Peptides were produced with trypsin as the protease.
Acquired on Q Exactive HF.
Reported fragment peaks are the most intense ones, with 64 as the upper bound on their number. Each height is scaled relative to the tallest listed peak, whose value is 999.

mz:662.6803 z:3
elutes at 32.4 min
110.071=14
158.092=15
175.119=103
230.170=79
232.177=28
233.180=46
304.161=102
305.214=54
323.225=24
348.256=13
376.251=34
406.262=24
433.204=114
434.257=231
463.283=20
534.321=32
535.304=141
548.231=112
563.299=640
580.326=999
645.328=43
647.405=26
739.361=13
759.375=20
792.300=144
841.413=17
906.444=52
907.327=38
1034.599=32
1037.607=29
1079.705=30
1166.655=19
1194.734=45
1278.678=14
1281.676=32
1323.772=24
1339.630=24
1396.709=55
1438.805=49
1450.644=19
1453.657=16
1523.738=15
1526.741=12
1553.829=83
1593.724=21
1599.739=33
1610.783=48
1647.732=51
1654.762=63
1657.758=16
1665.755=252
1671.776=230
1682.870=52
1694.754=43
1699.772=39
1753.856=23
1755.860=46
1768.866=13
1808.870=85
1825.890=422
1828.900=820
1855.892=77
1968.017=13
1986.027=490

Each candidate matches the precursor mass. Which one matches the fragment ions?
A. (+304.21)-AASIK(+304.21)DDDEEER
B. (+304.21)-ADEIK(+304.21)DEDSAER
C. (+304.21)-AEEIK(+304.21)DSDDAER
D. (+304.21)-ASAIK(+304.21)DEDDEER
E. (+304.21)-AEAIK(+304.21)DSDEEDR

Final answer: D, (+304.21)-ASAIK(+304.21)DEDDEER. Ion types: b and y; matched: 15 for A, 6 for B, 6 for C, 19 for D and 7 for E.

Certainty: 99%
Matched peaks: 1986.027: p; 792.300: y6; 433.204: y3; 548.231: y4; 175.119: y1; 304.161: y2; 1553.829: b9; 305.214: intact tag; 1682.870: b10; 1438.805: b8; 1610.783: y11; 1194.734: b6; 907.327: y7; 376.251: b1; 534.321: b3; 1079.705: b5; 647.405: b4; 1323.772: b7; 1339.630: y8; 463.283: b2; 158.092: y1-NH3; 1523.738: y10; 348.256: a1